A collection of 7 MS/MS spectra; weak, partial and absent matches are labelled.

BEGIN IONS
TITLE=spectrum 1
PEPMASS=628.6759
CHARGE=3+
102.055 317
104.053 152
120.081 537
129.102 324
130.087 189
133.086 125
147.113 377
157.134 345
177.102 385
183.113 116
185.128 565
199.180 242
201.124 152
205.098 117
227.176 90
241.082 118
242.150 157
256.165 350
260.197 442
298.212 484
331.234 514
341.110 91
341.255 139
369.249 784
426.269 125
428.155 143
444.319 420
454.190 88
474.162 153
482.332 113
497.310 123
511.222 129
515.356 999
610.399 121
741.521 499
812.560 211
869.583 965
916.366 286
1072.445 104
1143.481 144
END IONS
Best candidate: GFD[Dehydrated]GDALEEVGAIIALALK (confidence 40%) / GFDGD[Dehydrated]ALEEVGAIIALALK (confidence 40%)
Too few site-determining ions to place the modification firmly.
Taxon: Bacillus subtilis
Peak identities under the best match: 147.113 y1; 260.197 y2; 331.234 y3; 444.319 y4; 515.356 y5; 741.521 y7; 812.560 y8; 869.583 y9; 205.098 b2; 474.162 b5; 916.366 b9; 1072.445 b11; 1143.481 b12; 129.102 y1-H2O; 130.087 y1-NH3; 177.102 a2; 157.134 AL-CO internal; 185.128 AL internal; 199.180 II-CO internal; 227.176 II internal; 242.150 GAI internal; 256.165 ALA internal; 298.212 AII internal; 341.110 D[Dehydrated]GDA internal; 369.249 AIIA internal; 102.055 imm(E); 120.081 imm(F)

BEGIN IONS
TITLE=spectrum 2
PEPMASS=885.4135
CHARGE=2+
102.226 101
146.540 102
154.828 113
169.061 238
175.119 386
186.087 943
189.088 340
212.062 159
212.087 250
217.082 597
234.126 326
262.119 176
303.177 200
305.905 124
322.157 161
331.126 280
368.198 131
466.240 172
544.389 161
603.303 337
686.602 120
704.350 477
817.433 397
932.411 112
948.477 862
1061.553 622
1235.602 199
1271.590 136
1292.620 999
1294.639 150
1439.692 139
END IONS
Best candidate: SENFGC[+71.0371]LMITHYQR (confidence 90%)
Taxon: Bacillus subtilis
Peak identities: 175.119 y1; 303.177 y2; 466.240 y3; 603.303 y4; 704.350 y5; 817.433 y6; 948.477 y7; 1061.553 y8; 1235.602 y9; 1292.620 y10; 1439.692 y11; 217.082 b2; 331.126 b3; 189.088 a2; 234.126 NF-CO internal; 262.119 NF internal

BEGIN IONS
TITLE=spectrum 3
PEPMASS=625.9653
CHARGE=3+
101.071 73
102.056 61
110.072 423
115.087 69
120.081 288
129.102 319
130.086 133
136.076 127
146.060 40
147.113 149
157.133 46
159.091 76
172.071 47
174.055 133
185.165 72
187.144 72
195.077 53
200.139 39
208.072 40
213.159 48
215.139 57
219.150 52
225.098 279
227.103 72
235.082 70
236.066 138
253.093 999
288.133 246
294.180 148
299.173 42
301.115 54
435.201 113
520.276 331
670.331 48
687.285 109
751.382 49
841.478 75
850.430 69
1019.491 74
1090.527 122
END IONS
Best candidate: DHPW[Trp->Kynurenin]FVASQFHPEFK (confidence 85%)
Formula: C90H118N22O23; Matched intensity: 75%; Taxon: Bacillus subtilis; Order not shown by the fragments: D1-H2, P3-F5, S8-H11, P12-E13
Peak identities: 147.113 y1; 294.180 y2; 520.276 y4; 1019.491 y8; 1090.527 y9; 253.093 b2; 687.285 b5; 129.102 y1-H2O; 130.086 y1-NH3; 235.082 b2-H2O; 225.098 a2; 227.103 PE internal; 288.133 PW[Trp->Kynurenin] internal; 435.201 PW[Trp->Kynurenin]F internal; 101.071 imm(Q); 102.056 imm(E); 110.072 imm(H); 120.081 imm(F); 159.091 imm(W)

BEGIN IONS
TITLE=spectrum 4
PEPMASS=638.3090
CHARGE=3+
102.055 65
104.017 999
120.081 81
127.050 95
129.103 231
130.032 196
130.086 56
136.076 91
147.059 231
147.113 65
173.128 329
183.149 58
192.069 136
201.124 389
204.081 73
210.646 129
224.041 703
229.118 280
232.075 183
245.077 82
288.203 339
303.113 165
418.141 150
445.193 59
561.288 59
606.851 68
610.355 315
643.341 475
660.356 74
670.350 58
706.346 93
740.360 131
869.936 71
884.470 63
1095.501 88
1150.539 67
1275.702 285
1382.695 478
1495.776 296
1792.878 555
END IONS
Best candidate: C[+71.0371]GADIPIEERDPEEVR[+14.0157] (confidence 15%) / C[+71.0371]GADIPIEERDPE[+14.0157]EVR (confidence 10%) / C[+71.0371]GADIPIEERDPEE[+14.0157]VR (confidence 10%)
Too few site-determining ions to place the modification firmly.
Peak identities under the best match: 288.203 y2; 643.341 y5; 1382.695 y11; 1495.776 y12; 561.288 y14^3+; 869.936 y15^2+; 232.075 b2; 303.113 b3; 418.141 b4; 740.360 y6-H2O; 147.059 a1; 204.081 a2; 102.055 imm(E)

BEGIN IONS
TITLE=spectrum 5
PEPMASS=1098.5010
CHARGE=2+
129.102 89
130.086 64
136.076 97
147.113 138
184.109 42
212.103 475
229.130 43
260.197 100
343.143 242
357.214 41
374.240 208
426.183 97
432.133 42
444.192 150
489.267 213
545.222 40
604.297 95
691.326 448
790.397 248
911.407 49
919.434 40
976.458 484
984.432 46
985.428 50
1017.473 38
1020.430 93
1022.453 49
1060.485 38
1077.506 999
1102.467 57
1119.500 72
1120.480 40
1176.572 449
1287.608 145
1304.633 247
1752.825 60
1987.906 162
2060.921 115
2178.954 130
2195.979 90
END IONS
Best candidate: YKPN[-17.0265]MTC[+71.0371]QVTGEVSDDNLK (confidence 35%)
Peak identities: 147.113 y1; 260.197 y2; 374.240 y3; 489.267 y4; 604.297 y5; 691.326 y6; 790.397 y7; 919.434 y8; 976.458 y9; 1077.506 y10; 1176.572 y11; 1304.633 y12; 1020.430 b8; 1119.500 b9; 129.102 y1-H2O; 130.086 y1-NH3; 357.214 y3-NH3; 1060.485 y10-NH3; 1287.608 y12-NH3; 1102.467 b9-NH3; 432.133 SDDN internal; 136.076 imm(Y)

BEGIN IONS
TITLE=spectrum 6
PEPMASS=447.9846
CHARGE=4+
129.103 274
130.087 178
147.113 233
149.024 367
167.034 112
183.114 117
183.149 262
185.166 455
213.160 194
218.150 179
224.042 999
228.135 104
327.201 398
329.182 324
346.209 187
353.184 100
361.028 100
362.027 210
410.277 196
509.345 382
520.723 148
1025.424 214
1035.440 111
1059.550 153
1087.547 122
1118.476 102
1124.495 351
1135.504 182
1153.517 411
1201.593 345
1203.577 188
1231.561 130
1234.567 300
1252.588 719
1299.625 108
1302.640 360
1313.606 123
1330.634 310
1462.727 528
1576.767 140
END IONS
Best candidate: VLNPIVIGNENEIQAK and a calcium ion in place of two protons (+37.947 Da), position not fixed by the fragments (confidence 90%)
Taxon: Bacillus subtilis
Peak identities: 147.113 y1; 218.150 y2; 346.209 y3; 520.723 y9^2+; 1153.517 y10; 1252.588 y11; 1462.727 y13; 1576.767 y14; 213.160 b2; 327.201 b3; 1087.547 b10; 1201.593 b11; 1330.634 b12; 129.103 y1-H2O; 130.087 y1-NH3; 329.182 y3-NH3; 1135.504 y10-H2O; 1234.567 y11-H2O; 1313.606 b12-NH3; 185.166 a2; 1059.550 a10; 1302.640 a12; 228.135 LN internal

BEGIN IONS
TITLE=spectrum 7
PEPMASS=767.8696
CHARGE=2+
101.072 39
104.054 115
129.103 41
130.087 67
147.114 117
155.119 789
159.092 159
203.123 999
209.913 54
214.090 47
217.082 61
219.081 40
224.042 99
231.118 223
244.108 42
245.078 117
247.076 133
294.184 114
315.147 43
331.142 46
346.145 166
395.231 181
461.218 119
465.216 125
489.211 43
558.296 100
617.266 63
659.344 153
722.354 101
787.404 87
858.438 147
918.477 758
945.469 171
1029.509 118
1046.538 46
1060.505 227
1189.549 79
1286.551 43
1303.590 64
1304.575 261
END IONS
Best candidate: ASSGWQPVSGISGC[+71.0371]K (confidence 90%)
Taxon: Bacillus subtilis
Peak identities: 147.114 y1; 465.216 y4; 722.354 y7; 918.477 y9; 1046.538 y10; 489.211 b5; 617.266 b6; 129.103 y1-H2O; 130.087 y1-NH3; 1029.509 y10-NH3; 461.218 a5; 331.142 SGW internal; 101.072 imm(Q); 159.092 imm(W)

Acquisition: Origin (species): Bacillus subtilis subsp. subtilis str. 168. B. subtilis 168 cells crosslinked in cell with DSSO or untreated, lysed, native size-exclusion co-fractionation, trypsin digestion, C18 cleanup; label-free LC-MS/MS on Q Exactive HF with Ultimate 3000, 90 min gradient; MaxQuant peak lists. Proteins were digested with trypsin.